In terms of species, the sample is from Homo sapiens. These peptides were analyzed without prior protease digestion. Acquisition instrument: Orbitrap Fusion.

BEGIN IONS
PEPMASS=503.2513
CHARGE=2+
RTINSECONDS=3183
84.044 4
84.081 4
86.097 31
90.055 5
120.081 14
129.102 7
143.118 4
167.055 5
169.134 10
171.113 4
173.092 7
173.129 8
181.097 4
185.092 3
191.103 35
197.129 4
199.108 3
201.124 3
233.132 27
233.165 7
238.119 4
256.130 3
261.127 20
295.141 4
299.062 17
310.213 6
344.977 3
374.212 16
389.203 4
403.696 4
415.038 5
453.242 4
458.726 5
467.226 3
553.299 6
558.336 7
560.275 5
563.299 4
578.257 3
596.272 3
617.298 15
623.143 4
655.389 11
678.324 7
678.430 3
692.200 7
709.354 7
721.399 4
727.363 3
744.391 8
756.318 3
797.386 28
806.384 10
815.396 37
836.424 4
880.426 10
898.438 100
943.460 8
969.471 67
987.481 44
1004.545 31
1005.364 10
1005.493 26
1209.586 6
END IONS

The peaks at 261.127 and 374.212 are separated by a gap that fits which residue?
The spacing comes out at 113.085. That corresponds to leucine or isoleucine (L/I), residue mass 113.084.

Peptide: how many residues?
Residues: 10.

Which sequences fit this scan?
M[+15.9949]LLEGGPTTA
How sure: firm

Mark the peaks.
ion	m/z
Imm-E-H2O	84.04
Imm-L/I	86.10
y1	90.06
PT-CO internal	171.11
y2-H2O	173.09
PT-H2O internal	181.10
y2	191.10
b2-CH4SO	197.13
PT internal	199.11
a2	233.13
GPT-H2O internal	238.12
GPT internal	256.13
b2	261.13
b3-CH4SO	310.21
b3	374.21
y4	389.20
b6-CH4SO	553.30
b5	560.28
b6	617.30
y8-H2O	727.36
b8-H2O	797.39
b8	815.40
b9-H2O	898.44
precursor	1005.49

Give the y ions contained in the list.
y1, y2 and y4.

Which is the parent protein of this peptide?
E3 ubiquitin-protein ligase TRIM37 (TRIM37, O94972), residues 480 to 489.

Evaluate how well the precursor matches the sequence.
The computed m/z is 503.2497; the error is therefore +3.2 ppm.